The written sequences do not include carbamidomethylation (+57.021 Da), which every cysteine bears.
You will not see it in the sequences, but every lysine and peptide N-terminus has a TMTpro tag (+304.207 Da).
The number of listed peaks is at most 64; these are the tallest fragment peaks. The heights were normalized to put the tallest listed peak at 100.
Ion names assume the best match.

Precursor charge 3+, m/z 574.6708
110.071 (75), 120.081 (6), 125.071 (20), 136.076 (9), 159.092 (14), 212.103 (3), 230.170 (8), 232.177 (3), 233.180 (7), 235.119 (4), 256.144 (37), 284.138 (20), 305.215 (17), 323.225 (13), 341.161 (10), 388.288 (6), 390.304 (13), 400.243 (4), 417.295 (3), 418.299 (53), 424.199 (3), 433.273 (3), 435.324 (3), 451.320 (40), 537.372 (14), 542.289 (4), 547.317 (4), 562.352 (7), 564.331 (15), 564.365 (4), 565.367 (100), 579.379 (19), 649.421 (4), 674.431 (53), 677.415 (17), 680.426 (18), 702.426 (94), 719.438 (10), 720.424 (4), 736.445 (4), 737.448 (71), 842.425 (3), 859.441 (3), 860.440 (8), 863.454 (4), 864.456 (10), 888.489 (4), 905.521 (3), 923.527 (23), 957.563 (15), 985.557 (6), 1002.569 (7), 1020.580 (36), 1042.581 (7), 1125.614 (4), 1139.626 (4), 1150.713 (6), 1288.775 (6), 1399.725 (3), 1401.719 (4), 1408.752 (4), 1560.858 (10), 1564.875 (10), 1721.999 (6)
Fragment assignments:
451.320	y1
579.379	y2
680.426	y3
737.448	y4
923.527	y5
1020.580	y6
418.299	b1
565.367	b2
702.426	b3
400.243	b4²⁺
985.557	b5
1042.581	b6
562.352	y2-NH3
719.438	y4-H2O
720.424	y4-NH3
905.521	y5-H2O
1002.569	y6-H2O
1139.626	y7-H2O
1125.614	b7-H2O
390.304	a1
537.372	a2
674.431	a3
957.563	a5
1721.999	p
235.119	HP internal
256.144	PW-CO internal
284.138	PW internal
341.161	PWG internal
110.071	immonium H
120.081	immonium F
159.092	immonium W
305.215	whole tag
What it could be:
- LFHPWGTQK | high, 99%
Modified residues: only the fixed ones
Explained intensity: 79%
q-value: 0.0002
Organism: Rattus norvegicus
Residues the ladder does not order: none

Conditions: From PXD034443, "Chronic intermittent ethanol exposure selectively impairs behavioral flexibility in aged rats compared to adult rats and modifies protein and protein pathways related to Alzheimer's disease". Organism(s): Rattus norvegicus. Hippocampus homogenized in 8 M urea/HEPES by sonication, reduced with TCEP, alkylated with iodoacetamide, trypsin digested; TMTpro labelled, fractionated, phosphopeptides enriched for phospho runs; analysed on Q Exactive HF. Conditions of this sample: material: hippocampus; time: aged (70 weeks old at start); tmt mix: ethanol gavage and water gavage rats; fraction: 1. Digested with trypsin. What were the spectra measured on? Q Exactive HF.